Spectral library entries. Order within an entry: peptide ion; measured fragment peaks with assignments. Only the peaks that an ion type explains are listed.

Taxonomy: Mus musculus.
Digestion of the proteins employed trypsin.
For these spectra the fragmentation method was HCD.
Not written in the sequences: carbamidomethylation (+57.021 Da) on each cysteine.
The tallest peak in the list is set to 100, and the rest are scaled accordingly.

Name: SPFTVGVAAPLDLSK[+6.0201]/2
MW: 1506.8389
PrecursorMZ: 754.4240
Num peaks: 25
120.08 100 imm(F)
135.12 32 y1-H2O
143.12 26 int VA-CO
157.10 40 a2
171.11 20 int VA
185.09 48 b2
201.12 15 int TV
211.14 16 int PL
217.13 17 int PF-CO
228.13 28 int GVA
240.16 16 y2
245.13 21 int PF
314.15 20 b3-H2O
326.17 36 int PLD
332.16 27 b3
415.20 65 b4-H2O
433.21 29 b4
468.28 17 y4
514.26 21 b5-H2O
678.41 86 y6
749.45 33 y7
820.48 44 y8
976.58 77 y10
1075.65 20 y11
1176.69 16 y12
Reliability: 99%

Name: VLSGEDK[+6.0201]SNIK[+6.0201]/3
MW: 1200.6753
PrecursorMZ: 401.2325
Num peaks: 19
102.06 21 imm(E)
117.07 10 int SG-CO
135.12 60 y1-H2O
136.11 34 y1-NH3
145.06 19 int SG
153.13 57 y1
173.13 15 int LS-CO
185.16 83 a2
201.12 11 int LS
213.16 13 b2
414.24 14 y7-H2O++
451.75 40 y8++
467.29 23 y4
495.27 100 y9++
551.81 20 y10++
601.41 19 y5
716.43 25 y6
902.50 17 y8
989.53 12 y9
Reliability: 99%